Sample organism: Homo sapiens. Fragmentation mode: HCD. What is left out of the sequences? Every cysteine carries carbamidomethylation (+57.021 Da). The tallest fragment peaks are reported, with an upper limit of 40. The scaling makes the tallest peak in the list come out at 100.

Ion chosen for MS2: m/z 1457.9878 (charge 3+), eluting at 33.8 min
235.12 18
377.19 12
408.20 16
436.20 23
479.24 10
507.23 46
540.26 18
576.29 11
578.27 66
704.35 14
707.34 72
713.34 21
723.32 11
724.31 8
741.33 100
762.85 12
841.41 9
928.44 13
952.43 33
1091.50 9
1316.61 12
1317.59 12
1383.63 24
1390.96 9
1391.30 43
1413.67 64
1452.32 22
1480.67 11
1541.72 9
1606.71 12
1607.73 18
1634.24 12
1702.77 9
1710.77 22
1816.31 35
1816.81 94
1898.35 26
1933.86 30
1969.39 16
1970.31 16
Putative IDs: {"SNPHAAYPNPGPSTSQPQSSMGYSATSQQPPQYSHQTHRY": 0.90}
Molecular formula: C187H271N57O64S | Intensity explained: 83% | Protein match: Cyclin-dependent kinase 8 (CDK8, P49336) | Protein positions: 425-464 | Order not shown by the fragments: S1-N2, P3-H4, P8-N9, P10-Q16, P17-Q28, P31-Q32, T37-Y40
Peaks accounted for:
ion	m/z
b7	741.33
y33^2 iso1	1816.81
y11^2	707.34
b6	578.27
y11	1413.67
b5	507.23
y33^2	1816.31
b9	952.43
y24^2	1383.63
b4	436.20
parent-NH3^3	1452.32
y31^2	1710.77
a7	713.34
int(PHAAY)	540.26
int(PH)	235.12
b16 iso1	1607.73
a4	408.20
y5	704.35
y7	928.44
int(PHAA)	377.19
b16	1606.71
y12-NH3^2	762.85
y10	1316.61
y4	576.29
b7-H2O	723.32
a5	479.24
y8	1091.50
y38^3	1390.96
y12	1541.72
y6	841.41
b7-NH3	724.31